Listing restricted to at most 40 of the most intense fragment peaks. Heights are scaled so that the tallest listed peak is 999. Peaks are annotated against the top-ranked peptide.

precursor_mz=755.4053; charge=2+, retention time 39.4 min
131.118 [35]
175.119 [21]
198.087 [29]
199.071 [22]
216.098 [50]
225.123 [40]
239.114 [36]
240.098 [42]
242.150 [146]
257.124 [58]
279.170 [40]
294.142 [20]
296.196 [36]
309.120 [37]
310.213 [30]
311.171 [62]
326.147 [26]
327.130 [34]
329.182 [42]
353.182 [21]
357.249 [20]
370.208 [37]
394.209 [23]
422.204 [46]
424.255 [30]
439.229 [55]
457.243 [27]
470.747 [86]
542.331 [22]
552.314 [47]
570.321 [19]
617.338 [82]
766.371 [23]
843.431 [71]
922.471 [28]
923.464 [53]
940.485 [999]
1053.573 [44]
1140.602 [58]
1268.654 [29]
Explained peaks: 175.119 [y1] | 617.338 [y5] | 843.431 [y7] | 940.485 [y8] | 470.747 [y8^2] | 1053.573 [y9] | 1140.602 [y10] | 1268.654 [y11] | 242.150 [b2] | 370.208 [b3] | 457.243 [b4] | 570.321 [b5] | 922.471 [y8-H2O] | 923.464 [y8-NH3] | 225.123 [b2-NH3] | 353.182 [b3-NH3] | 439.229 [b4-H2O] | 552.314 [b5-H2O] | 542.331 [a5] | 198.087 [internal-QS-H2O] | 216.098 [internal-QS] | 257.124 [internal-QQ] | 311.171 [internal-QSL-H2O] | 329.182 [internal-QSL]
Plausible peptides:
#1 LQQSLPPESQQVR (confidence 99%)
Elemental formula: C64H108N20O22; Intensity explained: 81%; Protein: ADP-ribosylation factor-binding protein GGA1 (GGA1, Q9UJY5); Protein's organism: Homo sapiens; Observed mass: 1508.796 Da; Order not fixed by the main ion series: L1-Q2, P7-E8, S9-V12

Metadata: Origin (species): Homo sapiens. Which fragmentation method? HCD.